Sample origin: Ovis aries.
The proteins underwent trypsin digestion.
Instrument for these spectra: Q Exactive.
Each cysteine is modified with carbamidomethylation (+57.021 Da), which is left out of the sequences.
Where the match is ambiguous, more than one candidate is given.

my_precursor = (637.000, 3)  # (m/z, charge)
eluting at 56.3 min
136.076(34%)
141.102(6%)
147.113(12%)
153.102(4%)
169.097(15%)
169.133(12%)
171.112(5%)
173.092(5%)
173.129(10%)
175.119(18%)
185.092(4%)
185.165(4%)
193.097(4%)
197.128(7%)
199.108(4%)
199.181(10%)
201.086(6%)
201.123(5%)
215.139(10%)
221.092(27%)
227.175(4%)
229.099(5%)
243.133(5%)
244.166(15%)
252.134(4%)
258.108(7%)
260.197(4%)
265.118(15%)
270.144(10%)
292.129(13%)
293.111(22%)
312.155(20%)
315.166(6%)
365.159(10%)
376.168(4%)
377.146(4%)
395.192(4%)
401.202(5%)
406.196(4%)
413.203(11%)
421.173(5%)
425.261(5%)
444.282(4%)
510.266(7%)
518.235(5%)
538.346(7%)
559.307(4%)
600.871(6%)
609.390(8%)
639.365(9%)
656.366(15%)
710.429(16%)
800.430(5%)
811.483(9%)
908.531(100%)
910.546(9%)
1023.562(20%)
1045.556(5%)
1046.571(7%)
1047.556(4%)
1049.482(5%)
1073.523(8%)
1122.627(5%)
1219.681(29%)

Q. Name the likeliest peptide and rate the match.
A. YGAEPATPVDPTTAIHLR
Match confidence: very high, 99%

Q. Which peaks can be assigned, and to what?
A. immonium Y = 136.08 | int PA-CO = 141.10 | int PA = 169.10 | int PV-CO = 169.13 | int TP-CO = 171.11 | int AT = 173.09 | y1 = 175.12 | a2 = 193.10 | int PV = 197.13 | int TP = 199.11 | int AE = 201.09 | b2 = 221.09 | int PAT-H2O = 252.13 | int GAE = 258.11 | int PAT = 270.14 | b3 = 292.13 | int PVD = 312.16 | int TPVD = 413.20 | b4 = 421.17 | y3 = 425.26 | y4 = 538.35 | y5 = 609.39 | y6 = 710.43 | y15-H2O²⁺ = 800.43 | y7 = 811.48 | y8 = 908.53 | y9 = 1023.56 | y10 = 1122.63 | y11 = 1219.68